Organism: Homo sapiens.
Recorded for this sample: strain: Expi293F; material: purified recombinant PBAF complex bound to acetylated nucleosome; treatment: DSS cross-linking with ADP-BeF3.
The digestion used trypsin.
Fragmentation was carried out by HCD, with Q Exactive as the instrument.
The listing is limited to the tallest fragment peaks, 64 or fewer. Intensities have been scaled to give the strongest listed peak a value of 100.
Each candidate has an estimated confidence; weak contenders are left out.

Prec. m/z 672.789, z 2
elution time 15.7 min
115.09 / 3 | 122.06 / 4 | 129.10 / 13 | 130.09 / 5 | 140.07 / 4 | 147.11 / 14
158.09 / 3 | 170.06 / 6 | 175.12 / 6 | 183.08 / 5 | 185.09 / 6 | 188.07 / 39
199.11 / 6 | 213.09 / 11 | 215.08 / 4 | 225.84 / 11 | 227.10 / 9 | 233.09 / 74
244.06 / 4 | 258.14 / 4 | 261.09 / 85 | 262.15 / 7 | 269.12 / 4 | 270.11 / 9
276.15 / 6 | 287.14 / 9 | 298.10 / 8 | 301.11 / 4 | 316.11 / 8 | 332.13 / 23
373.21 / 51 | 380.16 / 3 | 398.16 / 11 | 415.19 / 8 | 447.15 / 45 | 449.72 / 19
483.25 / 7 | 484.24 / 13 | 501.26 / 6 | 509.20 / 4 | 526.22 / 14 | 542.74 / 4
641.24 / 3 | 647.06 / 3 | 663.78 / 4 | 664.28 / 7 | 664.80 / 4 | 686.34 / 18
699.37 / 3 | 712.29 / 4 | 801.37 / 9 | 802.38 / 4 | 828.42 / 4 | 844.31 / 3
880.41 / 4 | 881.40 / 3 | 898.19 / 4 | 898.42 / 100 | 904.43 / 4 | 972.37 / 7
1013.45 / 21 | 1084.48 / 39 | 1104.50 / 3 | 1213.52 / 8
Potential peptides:
- MEADPDGQQPEK [confident]
Calculated monoisotopic mass: 1343.5663 Da
Share of listed intensity explained: 81%
Cleavages seen: 10 of 11
From protein: SWI/SNF complex subunit SMARCC1 (SMARCC1, Q92922)
Protein's organism: Homo sapiens
Order not fixed by the main ion series: G7-Q8
Fragment matches:
898.42 y8
261.09 b2
233.09 a2
373.21 y3
447.15 b4
1084.48 y10
332.13 b3
1013.45 y9
449.72 y8^2
686.34 y6
147.11 y1
526.22 internal PDGQQ
129.10 y1-H2O
484.24 y4-NH3
398.16 internal PDGQ
213.09 internal DP
801.37 y7
227.10 internal PE
270.11 internal PDG
298.10 internal EAD-H2O
1213.52 y11
316.11 internal EAD
972.37 b9
664.28 parent-NH3^2
483.25 y4-H2O
185.09 internal DP-CO
199.11 internal PE-CO
501.26 y4
276.15 y2
130.09 y1-NH3
663.78 parent-H2O^2
542.74 y10^2
258.14 y2-H2O
880.41 y8-H2O
301.11 internal DGQ
881.40 y8-NH3
844.31 b8